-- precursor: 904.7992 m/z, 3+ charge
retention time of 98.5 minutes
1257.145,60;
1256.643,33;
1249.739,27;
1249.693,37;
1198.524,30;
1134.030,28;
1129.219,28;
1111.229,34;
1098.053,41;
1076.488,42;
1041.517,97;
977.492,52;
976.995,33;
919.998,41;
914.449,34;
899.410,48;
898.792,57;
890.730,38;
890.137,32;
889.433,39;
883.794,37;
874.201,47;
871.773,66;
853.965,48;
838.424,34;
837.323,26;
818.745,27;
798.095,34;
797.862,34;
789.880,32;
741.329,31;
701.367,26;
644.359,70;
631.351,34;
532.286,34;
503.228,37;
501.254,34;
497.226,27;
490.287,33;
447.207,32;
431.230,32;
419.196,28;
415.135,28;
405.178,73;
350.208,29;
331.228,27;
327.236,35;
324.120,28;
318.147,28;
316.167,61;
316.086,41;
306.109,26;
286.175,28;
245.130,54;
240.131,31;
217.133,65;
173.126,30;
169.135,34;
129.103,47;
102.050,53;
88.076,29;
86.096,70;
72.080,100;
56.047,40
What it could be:
1. VTGM(+15.99)LLEMDQTEVLHLLESPEALK [highly likely]
Modifications: oxidation on M4
Formula: C118H198N28O40S2
Error: -0.1 ppm
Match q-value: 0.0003
Stretches of unproven order: G3-M4, M8-D9, Q10-V13, L14-E18, S19-E21, A22-K24
Fragment annotation:
1257.145,60 <y22 2+ isotope>;
1256.643,33 <y22 2+>;
1249.739,27 <unknown>;
1249.693,37 <y11>;
1198.524,30 <unknown>;
1134.030,28 <unknown>;
1129.219,28 <unknown>;
1111.229,34 <unknown>;
1098.053,41 <y19 2+>;
1076.488,42 <unknown>;
1041.517,97 <y18 2+>;
977.492,52 <y17 2+ isotope>;
976.995,33 <y17 2+>;
919.998,41 <unknown>;
914.449,34 <unknown>;
899.410,48 <unknown>;
898.792,57 <p-H2O 3+>;
890.730,38 <unknown>;
890.137,32 <unknown>;
889.433,39 <unknown>;
883.794,37 <unknown>;
874.201,47 <unknown>;
871.773,66 <y23 3+>;
853.965,48 <y15 2+>;
838.424,34 <unknown>;
837.323,26 <unknown>;
818.745,27 <unknown>;
798.095,34 <unknown>;
797.862,34 <unknown>;
789.880,32 <unknown>;
741.329,31 <unknown>;
701.367,26 <unknown>;
644.359,70 <y6>;
631.351,34 <b6>;
532.286,34 <unknown>;
503.228,37 <unknown>;
501.254,34 <unknown>;
497.226,27 <unknown>;
490.287,33 <unknown>;
447.207,32 <unknown>;
431.230,32 <int(GM(+15.99)LL)>;
419.196,28 <int(TGM(+15.99)L)>;
415.135,28 <unknown>;
405.178,73 <b4>;
350.208,29 <unknown>;
331.228,27 <y3>;
327.236,35 <unknown>;
324.120,28 <unknown>;
318.147,28 <int(GM(+15.99)L)>;
316.167,61 <unknown>;
316.086,41 <unknown>;
306.109,26 <int(TGM(+15.99))>;
286.175,28 <unknown>;
245.130,54 <unknown>;
240.131,31 <b3-H2O>;
217.133,65 <unknown>;
173.126,30 <a2>;
169.135,34 <unknown>;
129.103,47 <y1-H2O>;
102.050,53 <unknown>;
88.076,29 <unknown>;
86.096,70 <imm. L/I>;
72.080,100 <imm. V>;
56.047,40 <unknown>

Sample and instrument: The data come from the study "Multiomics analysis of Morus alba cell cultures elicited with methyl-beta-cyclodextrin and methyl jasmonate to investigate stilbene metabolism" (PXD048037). Taxon: Morus alba. The sample: material: suspension culture cells; extract: total protein, phenol extraction, tryptic digest. The proteins had been digested by trypsin. Tandem mass spectra were obtained on 6550 iFunnel Q-TOF LC/MS by means of CID fragmentation.